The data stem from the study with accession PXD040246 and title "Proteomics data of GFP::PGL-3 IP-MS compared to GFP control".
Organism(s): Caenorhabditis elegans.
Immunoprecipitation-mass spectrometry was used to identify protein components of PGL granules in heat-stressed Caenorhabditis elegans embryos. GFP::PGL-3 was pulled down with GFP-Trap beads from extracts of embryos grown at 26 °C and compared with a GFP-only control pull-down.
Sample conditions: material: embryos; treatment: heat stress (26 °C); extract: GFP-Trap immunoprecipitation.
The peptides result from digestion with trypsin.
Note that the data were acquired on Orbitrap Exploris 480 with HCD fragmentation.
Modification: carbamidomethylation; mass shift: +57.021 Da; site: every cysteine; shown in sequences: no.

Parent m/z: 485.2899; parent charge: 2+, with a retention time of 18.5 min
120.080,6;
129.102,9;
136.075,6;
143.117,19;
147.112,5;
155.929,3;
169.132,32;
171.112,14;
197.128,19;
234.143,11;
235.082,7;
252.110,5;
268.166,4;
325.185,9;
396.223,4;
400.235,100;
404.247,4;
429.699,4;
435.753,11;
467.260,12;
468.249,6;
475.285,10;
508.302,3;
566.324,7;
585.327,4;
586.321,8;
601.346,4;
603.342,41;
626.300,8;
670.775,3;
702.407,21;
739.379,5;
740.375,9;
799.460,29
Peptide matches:
#1 VAPVQAAVSK | high, 99%
Mods: none | Chemical formula: C43H76N12O13 | Error: -0.2 ppm | Protein's organism: Caenorhabditis elegans | Observed mass: 968.565 Da | Stretches of unproven order: A7-V8
Matched peaks: y8^2 (400.24), y6 (603.34), internal PV-CO (169.13), y8 (799.46), y7 (702.41), internal PV (197.13), a2 (143.12), b2 (171.11), internal PVQAA (467.26), y9^2 (435.75), y2 (234.14), y5 (475.29), y1-H2O (129.10), internal PVQ (325.19), y6-NH3 (586.32), b6 (566.32), y1 (147.11), y6-H2O (585.33), y4 (404.25), internal APVQ (396.22), b3 (268.17)